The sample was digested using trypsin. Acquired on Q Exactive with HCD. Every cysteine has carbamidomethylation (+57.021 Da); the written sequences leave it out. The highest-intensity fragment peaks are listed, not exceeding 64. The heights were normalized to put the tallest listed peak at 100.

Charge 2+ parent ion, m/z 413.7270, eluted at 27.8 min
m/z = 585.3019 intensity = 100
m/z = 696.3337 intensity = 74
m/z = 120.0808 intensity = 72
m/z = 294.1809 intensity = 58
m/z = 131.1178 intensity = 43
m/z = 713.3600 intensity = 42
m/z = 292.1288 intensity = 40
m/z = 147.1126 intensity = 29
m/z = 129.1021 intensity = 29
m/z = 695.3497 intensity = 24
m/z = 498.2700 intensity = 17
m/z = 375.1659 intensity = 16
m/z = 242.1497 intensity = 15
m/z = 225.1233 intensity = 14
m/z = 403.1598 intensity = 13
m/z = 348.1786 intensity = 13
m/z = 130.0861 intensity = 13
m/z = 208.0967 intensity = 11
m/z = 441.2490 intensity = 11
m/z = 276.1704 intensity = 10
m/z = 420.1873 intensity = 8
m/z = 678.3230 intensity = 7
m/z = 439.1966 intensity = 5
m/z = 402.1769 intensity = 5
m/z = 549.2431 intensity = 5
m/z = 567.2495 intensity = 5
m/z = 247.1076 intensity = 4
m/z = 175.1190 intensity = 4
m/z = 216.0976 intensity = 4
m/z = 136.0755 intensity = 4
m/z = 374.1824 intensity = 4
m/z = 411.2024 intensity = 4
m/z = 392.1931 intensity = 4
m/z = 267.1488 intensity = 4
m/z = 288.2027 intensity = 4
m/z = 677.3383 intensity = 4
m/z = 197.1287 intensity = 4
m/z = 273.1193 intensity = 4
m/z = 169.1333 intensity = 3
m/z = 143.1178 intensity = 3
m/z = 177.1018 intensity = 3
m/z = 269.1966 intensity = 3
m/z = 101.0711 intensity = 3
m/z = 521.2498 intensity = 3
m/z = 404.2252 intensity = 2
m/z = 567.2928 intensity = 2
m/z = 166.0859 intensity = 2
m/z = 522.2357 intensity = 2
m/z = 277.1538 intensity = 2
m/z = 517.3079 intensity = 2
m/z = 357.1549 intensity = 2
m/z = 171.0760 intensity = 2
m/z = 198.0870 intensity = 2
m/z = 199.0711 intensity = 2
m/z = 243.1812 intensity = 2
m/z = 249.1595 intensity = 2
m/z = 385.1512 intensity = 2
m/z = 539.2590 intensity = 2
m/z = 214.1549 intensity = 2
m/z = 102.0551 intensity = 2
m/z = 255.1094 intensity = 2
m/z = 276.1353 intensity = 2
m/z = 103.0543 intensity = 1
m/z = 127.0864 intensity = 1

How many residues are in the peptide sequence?
Its length is 7 residues.

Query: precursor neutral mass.
Result 825.439 Da; calc: (m/z − 1.00728) × 2.

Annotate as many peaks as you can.
147.1126 -> y1+ +K, 294.1809 -> y2+ +F, 441.2490 -> y3+ +F, 498.2700 -> y4+ +G, 585.3019 -> y5+ +S, 713.3600 -> y6+ +Q, 242.1497 -> b2+ +IQ, 129.1021 -> y1-H2O+, 130.0861 -> y1-NH3+, 276.1704 -> y2-H2O+, 277.1538 -> y2-NH3+, 567.2928 -> y5-H2O+, 695.3497 -> y6-H2O+, 696.3337 -> y6-NH3+, 348.1786 -> y6-H2O++, 225.1233 -> b2-NH3+, 214.1549 -> a2+, 198.0870 -> internal QS-H2O, 216.0976 -> internal QS, 255.1094 -> internal QSG-H2O, 273.1193 -> internal QSG, 292.1288 -> internal SGF, 420.1873 -> internal QSGF, 439.1966 -> internal SGFF, 101.0711 -> imm Q, 120.0808 -> imm F

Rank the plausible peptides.
#1 IQSGFFK, almost certain, 99%

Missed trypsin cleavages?
The peptide contains none.

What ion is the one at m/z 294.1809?
Peak m/z 294.1809 -> y2+: the last 2 residues (FK), charge 1+.

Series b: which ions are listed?
b2.